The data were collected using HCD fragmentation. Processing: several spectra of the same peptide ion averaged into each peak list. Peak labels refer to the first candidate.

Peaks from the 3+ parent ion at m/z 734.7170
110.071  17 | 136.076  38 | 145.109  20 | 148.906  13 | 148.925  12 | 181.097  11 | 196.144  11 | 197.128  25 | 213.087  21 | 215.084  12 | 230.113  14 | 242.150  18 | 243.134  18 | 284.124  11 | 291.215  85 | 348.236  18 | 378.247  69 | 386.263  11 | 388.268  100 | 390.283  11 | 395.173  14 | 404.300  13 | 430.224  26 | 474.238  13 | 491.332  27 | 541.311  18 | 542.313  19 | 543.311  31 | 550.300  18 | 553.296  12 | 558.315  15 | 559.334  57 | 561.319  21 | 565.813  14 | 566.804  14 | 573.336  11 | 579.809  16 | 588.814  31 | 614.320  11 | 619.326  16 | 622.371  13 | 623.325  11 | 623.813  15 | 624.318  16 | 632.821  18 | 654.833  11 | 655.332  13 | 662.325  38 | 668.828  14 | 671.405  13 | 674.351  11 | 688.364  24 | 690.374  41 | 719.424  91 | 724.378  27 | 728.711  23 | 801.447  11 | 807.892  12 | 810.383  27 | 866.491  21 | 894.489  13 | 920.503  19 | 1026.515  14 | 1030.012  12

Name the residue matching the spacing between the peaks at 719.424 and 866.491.
For a gap of 147.067, the match is phenylalanine (F), with residue mass 147.068.

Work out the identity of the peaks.
291.215 is y_1 +K[iTRAQ4plex] | 378.247 is y_2 +S | 491.332 is y_3 +I | 622.371 is y_4 +M | 719.424 is y_5 +P | 866.491 is y_6 +F | 1026.515 is y_7 +C[Carbamidomethyl] | 632.821 is y_9^2 +HT | 619.326 is y_14^3 | 561.319 is b_4 | 724.378 is b_5 +Y | 588.814 is b_9^2 | 668.828 is b_10^2 +C[Carbamidomethyl] | 623.813 is y_9-H2O^2 | 430.224 is b_3-H2O | 543.311 is b_4-H2O | 920.503 is b_7-H2O | 579.809 is b_9-H2O^2 | 728.711 is p-H2O^3 | 110.071 is H immonium | 136.076 is Y immonium | 145.109 is tag ion | 624.318 is y_9-H2O^2 13C

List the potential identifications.
[iTRAQ4plex]-AMTIYLTHTC[Carbamidomethyl]FPMISK[iTRAQ4plex], probability 99%